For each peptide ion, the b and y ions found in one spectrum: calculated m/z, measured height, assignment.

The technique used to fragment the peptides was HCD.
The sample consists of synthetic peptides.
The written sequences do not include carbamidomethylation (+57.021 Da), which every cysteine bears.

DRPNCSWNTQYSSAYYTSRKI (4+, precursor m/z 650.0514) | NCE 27
mz:132.1019; intensity:1053; ion:y1+
mz:272.1353; intensity:1501; ion:b2+
mz:365.6505; intensity:1036; ion:b6++
mz:458.6902; intensity:823; ion:b7++
mz:483.2310; intensity:1879; ion:b4+
mz:515.7116; intensity:1421; ion:b8++
mz:544.7904; intensity:868; ion:y9++
mz:566.2355; intensity:2683; ion:b9++
mz:588.3064; intensity:3921; ion:y10++
mz:604.3777; intensity:1890; ion:y5+
mz:643.2617; intensity:1027; ion:b5+
mz:669.8381; intensity:7041; ion:y11++
mz:730.2937; intensity:6558; ion:b6+
mz:733.8674; intensity:3772; ion:y12++
mz:767.4410; intensity:1813; ion:y6+
mz:784.3912; intensity:6167; ion:y13++
mz:841.4127; intensity:10000; ion:y14++
mz:916.3730; intensity:2551; ion:b7+
mz:930.5043; intensity:784; ion:y7+
mz:934.4523; intensity:1779; ion:y15++
mz:977.9683; intensity:1100; ion:y16++
mz:1030.4159; intensity:1816; ion:b8+
mz:1175.6055; intensity:946; ion:y10+

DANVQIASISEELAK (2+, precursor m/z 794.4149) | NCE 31
mz:147.1128; intensity:559; ion:y1+
mz:187.0713; intensity:2908; ion:b2+
mz:218.1499; intensity:863; ion:y2+
mz:301.1143; intensity:9756; ion:b3+
mz:331.2340; intensity:1193; ion:y3+
mz:400.1827; intensity:4158; ion:b4+
mz:460.2766; intensity:1200; ion:y4+
mz:528.2413; intensity:1627; ion:b5+
mz:589.3192; intensity:735; ion:y5+
mz:641.3253; intensity:1227; ion:b6+
mz:676.3512; intensity:3733; ion:y6+
mz:712.3624; intensity:1050; ion:b7+
mz:789.4352; intensity:1251; ion:y7+
mz:876.4673; intensity:4094; ion:y8+
mz:947.5044; intensity:10000; ion:y9+
mz:1060.5885; intensity:5854; ion:y10+
mz:1188.6471; intensity:5098; ion:y11+
mz:1287.7155; intensity:995; ion:y12+
mz:1401.7584; intensity:119; ion:y13+

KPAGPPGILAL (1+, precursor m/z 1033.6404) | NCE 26
mz:226.1550; intensity:389; ion:b2+
mz:354.2136; intensity:494; ion:b4+
mz:451.2664; intensity:1357; ion:b5+
mz:583.3813; intensity:795; ion:y6+
mz:605.3406; intensity:1003; ion:b7+
mz:680.4341; intensity:10000; ion:y7+
mz:718.4246; intensity:5479; ion:b8+
mz:737.4556; intensity:4792; ion:y8+
mz:808.4927; intensity:1792; ion:y9+
mz:831.5087; intensity:4592; ion:b9+
mz:902.5458; intensity:6055; ion:b10+
mz:905.5455; intensity:4612; ion:y10+

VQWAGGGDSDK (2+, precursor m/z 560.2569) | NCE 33
mz:147.1128; intensity:826; ion:y1+
mz:228.1343; intensity:6509; ion:b2+
mz:262.1397; intensity:462; ion:y2+
mz:349.1718; intensity:1019; ion:y3+
mz:414.2136; intensity:818; ion:b3+
mz:485.2507; intensity:249; ion:b4+
mz:521.2202; intensity:582; ion:y5+
mz:578.2416; intensity:945; ion:y6+
mz:635.2631; intensity:5073; ion:y7+
mz:706.3002; intensity:5239; ion:y8+
mz:892.3795; intensity:10000; ion:y9+
mz:1020.4381; intensity:356; ion:y10+

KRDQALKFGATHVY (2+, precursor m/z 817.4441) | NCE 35
mz:182.0812; intensity:293; ion:y1+
mz:281.1496; intensity:500; ion:y2+
mz:285.2033; intensity:833; ion:b2+
mz:400.2303; intensity:1630; ion:b3+
mz:418.2085; intensity:2206; ion:y3+
mz:420.7561; intensity:192; ion:b7++
mz:494.2903; intensity:150; ion:b8++
mz:519.2562; intensity:428; ion:y4+
mz:522.8011; intensity:258; ion:b9++
mz:528.2889; intensity:445; ion:b4+
mz:558.3196; intensity:412; ion:b10++
mz:599.3260; intensity:904; ion:b5+
mz:608.8435; intensity:678; ion:b11++
mz:647.3148; intensity:381; ion:y6+
mz:677.3729; intensity:10000; ion:b12++
mz:712.4100; intensity:2026; ion:b6+
mz:726.9072; intensity:5386; ion:b13++
mz:794.3832; intensity:468; ion:y7+
mz:840.5050; intensity:1943; ion:b7+
mz:922.4781; intensity:329; ion:y8+
mz:987.5734; intensity:629; ion:b8+
mz:1035.5621; intensity:129; ion:y9+
mz:1044.5948; intensity:683; ion:b9+
mz:1115.6320; intensity:1035; ion:b10+
mz:1216.6797; intensity:793; ion:b11+
mz:1353.7386; intensity:139; ion:b12+

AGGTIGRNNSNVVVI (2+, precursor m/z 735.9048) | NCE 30
mz:129.0659; intensity:68; ion:b2+
mz:132.1019; intensity:200; ion:y1+
mz:186.0873; intensity:98; ion:b3+
mz:231.1703; intensity:2656; ion:y2+
mz:287.1350; intensity:478; ion:b4+
mz:330.2387; intensity:208; ion:y3+
mz:400.2191; intensity:327; ion:b5+
mz:421.2174; intensity:162; ion:b9++
mz:464.7334; intensity:490; ion:b10++
mz:521.7549; intensity:5767; ion:b11++
mz:571.2891; intensity:10000; ion:b12++
mz:613.3416; intensity:274; ion:b7+
mz:620.8233; intensity:1727; ion:b13++
mz:670.3575; intensity:197; ion:b14++
mz:727.3846; intensity:226; ion:b8+
mz:841.4275; intensity:696; ion:b9+
mz:928.4595; intensity:432; ion:b10+
mz:1042.5024; intensity:1882; ion:b11+
mz:1071.5906; intensity:306; ion:y10+
mz:1141.5708; intensity:2803; ion:b12+
mz:1240.6393; intensity:3271; ion:b13+
mz:1339.7076; intensity:137; ion:b14+

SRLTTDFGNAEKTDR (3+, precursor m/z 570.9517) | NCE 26
mz:175.1190; intensity:2820; ion:y1+
mz:244.1404; intensity:344; ion:b2+
mz:260.1479; intensity:656; ion:y4++
mz:290.1459; intensity:381; ion:y2+
mz:324.6692; intensity:669; ion:y5++
mz:337.6770; intensity:399; ion:b6++
mz:357.2245; intensity:146; ion:b3+
mz:360.1878; intensity:1594; ion:y6++
mz:391.1936; intensity:2717; ion:y3+
mz:411.2112; intensity:383; ion:b7++
mz:417.2092; intensity:1385; ion:y7++
mz:439.7220; intensity:590; ion:b8++
mz:445.7200; intensity:1816; ion:y8++
mz:458.2722; intensity:283; ion:b4+
mz:496.7434; intensity:956; ion:b9++
mz:519.2542; intensity:10000; ion:y9++
mz:532.2620; intensity:1343; ion:b10++
mz:576.7676; intensity:359; ion:y10++
mz:627.2914; intensity:316; ion:y11++
mz:648.3311; intensity:2834; ion:y5+
mz:674.3468; intensity:8218; ion:b6+
mz:677.8153; intensity:372; ion:y12++
mz:711.3546; intensity:175; ion:b13++
mz:719.3682; intensity:1765; ion:y6+
mz:734.3574; intensity:760; ion:y13++
mz:768.8681; intensity:2888; ion:b14++
mz:821.4152; intensity:1140; ion:b7+
mz:833.4112; intensity:728; ion:y7+
mz:878.4366; intensity:1816; ion:b8+
mz:890.4326; intensity:826; ion:y8+
mz:992.4796; intensity:920; ion:b9+
mz:1063.5167; intensity:441; ion:b10+
mz:1192.5593; intensity:511; ion:b11+

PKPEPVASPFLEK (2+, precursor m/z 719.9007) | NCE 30
mz:147.1128; intensity:461; ion:y1+
mz:226.1550; intensity:2496; ion:b2+
mz:276.1554; intensity:347; ion:y2+
mz:323.2078; intensity:82; ion:b3+
mz:389.2395; intensity:262; ion:y3+
mz:452.2504; intensity:287; ion:b4+
mz:494.2791; intensity:2355; ion:y9++
mz:536.3079; intensity:61; ion:y4+
mz:607.3268; intensity:1548; ion:y11++
mz:633.3607; intensity:791; ion:y5+
mz:671.3743; intensity:602; ion:y12++
mz:720.3926; intensity:10000; ion:y6+
mz:791.4298; intensity:798; ion:y7+
mz:806.4407; intensity:66; ion:b8+
mz:890.4982; intensity:201; ion:y8+
mz:987.5510; intensity:2976; ion:y9+
mz:1050.5619; intensity:160; ion:b10+
mz:1116.5935; intensity:223; ion:y10+
mz:1163.6459; intensity:89; ion:b11+
mz:1213.6464; intensity:3848; ion:y11+

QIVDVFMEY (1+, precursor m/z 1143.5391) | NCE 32
mz:182.0812; intensity:296; ion:y1+
mz:242.1499; intensity:6724; ion:b2+
mz:311.1237; intensity:583; ion:y2+
mz:341.2183; intensity:2585; ion:b3+
mz:442.1642; intensity:435; ion:y3+
mz:456.2453; intensity:10000; ion:b4+
mz:555.3137; intensity:3899; ion:b5+
mz:702.3821; intensity:1172; ion:b6+
mz:833.4226; intensity:385; ion:b7+

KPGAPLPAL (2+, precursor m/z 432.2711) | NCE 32
mz:132.1019; intensity:1813; ion:y1+
mz:203.1390; intensity:448; ion:y2+
mz:226.1368; intensity:97; ion:b5++
mz:226.1550; intensity:234; ion:b2+
mz:282.6788; intensity:73; ion:b6++
mz:283.1765; intensity:98; ion:b3+
mz:300.1918; intensity:2039; ion:y3+
mz:331.2052; intensity:253; ion:b7++
mz:354.2136; intensity:1006; ion:b4+
mz:366.7238; intensity:26; ion:b8++
mz:413.2758; intensity:31; ion:y4+
mz:451.2664; intensity:541; ion:b5+
mz:510.3286; intensity:21; ion:y5+
mz:564.3504; intensity:10000; ion:b6+
mz:661.4032; intensity:143; ion:b7+
mz:732.4403; intensity:1763; ion:b8+

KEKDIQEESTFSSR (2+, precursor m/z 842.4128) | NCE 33
mz:175.1190; intensity:2760; ion:y1+
mz:258.1448; intensity:1534; ion:b2+
mz:349.1830; intensity:1743; ion:y3+
mz:386.2398; intensity:2609; ion:b3+
mz:496.2514; intensity:1214; ion:y4+
mz:501.2667; intensity:2894; ion:b4+
mz:597.2991; intensity:2062; ion:y5+
mz:614.3508; intensity:2653; ion:b5+
mz:684.3311; intensity:4554; ion:y6+
mz:713.8441; intensity:8413; ion:y12++
mz:742.4094; intensity:1186; ion:b6+
mz:778.3654; intensity:4583; ion:y13++
mz:813.3737; intensity:5156; ion:y7+
mz:942.4163; intensity:6869; ion:y8+
mz:1070.4749; intensity:10000; ion:y9+
mz:1183.5590; intensity:5750; ion:y10+
mz:1298.5859; intensity:5982; ion:y11+
mz:1426.6809; intensity:1380; ion:y12+

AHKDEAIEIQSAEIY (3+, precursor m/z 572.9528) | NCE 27
mz:182.0812; intensity:10000; ion:y1+
mz:209.1033; intensity:587; ion:b2+
mz:295.1652; intensity:2212; ion:y2+
mz:326.6561; intensity:30; ion:b6++
mz:337.1983; intensity:91; ion:b3+
mz:383.1981; intensity:158; ion:b7++
mz:424.2078; intensity:53; ion:y3+
mz:447.7194; intensity:452; ion:b8++
mz:452.2252; intensity:85; ion:b4+
mz:495.2449; intensity:101; ion:y4+
mz:504.2614; intensity:571; ion:b9++
mz:568.2908; intensity:1505; ion:b10++
mz:581.2678; intensity:239; ion:b5+
mz:582.2770; intensity:331; ion:y5+
mz:611.8068; intensity:1464; ion:b11++
mz:647.3253; intensity:2157; ion:b12++
mz:652.3049; intensity:349; ion:b6+
mz:711.8466; intensity:8335; ion:b13++
mz:765.3890; intensity:833; ion:b7+
mz:768.3887; intensity:1282; ion:b14++
mz:894.4316; intensity:583; ion:b8+
mz:1007.5156; intensity:657; ion:b9+
mz:1135.5742; intensity:343; ion:b10+
mz:1136.5834; intensity:194; ion:y10+
mz:1222.6062; intensity:60; ion:b11+
mz:1293.6433; intensity:68; ion:b12+
mz:1422.6859; intensity:302; ion:b13+

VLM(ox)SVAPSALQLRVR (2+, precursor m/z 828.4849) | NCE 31
mz:175.1190; intensity:7686; ion:y1+
mz:213.1598; intensity:2147; ion:b2+
mz:274.1874; intensity:711; ion:y2+
mz:360.1952; intensity:3115; ion:b3+
mz:447.2272; intensity:2122; ion:b4+
mz:520.3222; intensity:3162; ion:y9++
mz:546.2956; intensity:1873; ion:b5+
mz:555.8408; intensity:1665; ion:y10++
mz:605.3749; intensity:965; ion:y11++
mz:617.3327; intensity:798; ion:b6+
mz:648.8909; intensity:2654; ion:y12++
mz:722.4086; intensity:3186; ion:y13++
mz:778.9507; intensity:1002; ion:y14++
mz:1039.6371; intensity:10000; ion:y9+
mz:1110.6742; intensity:5864; ion:y10+
mz:1209.7427; intensity:705; ion:y11+
mz:1481.8508; intensity:720; ion:b14+

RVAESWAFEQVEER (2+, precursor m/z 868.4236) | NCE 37
mz:175.1190; intensity:10000; ion:y1+
mz:256.1768; intensity:479; ion:b2+
mz:304.1616; intensity:9873; ion:y2+
mz:327.2139; intensity:591; ion:b3+
mz:400.7061; intensity:616; ion:b7++
mz:433.2041; intensity:698; ion:y3+
mz:456.2565; intensity:2742; ion:b4+
mz:474.2403; intensity:607; ion:b8++
mz:532.2725; intensity:948; ion:y4+
mz:538.7616; intensity:625; ion:b9++
mz:543.2885; intensity:1058; ion:b5+
mz:660.3311; intensity:3313; ion:y5+
mz:729.3679; intensity:2073; ion:b6+
mz:789.3737; intensity:1116; ion:y6+
mz:800.4050; intensity:5181; ion:b7+
mz:936.4421; intensity:2084; ion:y7+
mz:947.4734; intensity:2834; ion:b8+
mz:1007.4792; intensity:3455; ion:y8+
mz:1076.5160; intensity:5454; ion:b9+
mz:1193.5586; intensity:1827; ion:y9+
mz:1204.5746; intensity:3186; ion:b10+
mz:1280.5906; intensity:3752; ion:y10+
mz:1303.6429; intensity:1053; ion:b11+
mz:1409.6332; intensity:1154; ion:y11+
mz:1432.6855; intensity:3047; ion:b12+
mz:1480.6703; intensity:3145; ion:y12+
mz:1561.7281; intensity:1364; ion:b13+
mz:1579.7388; intensity:2412; ion:y13+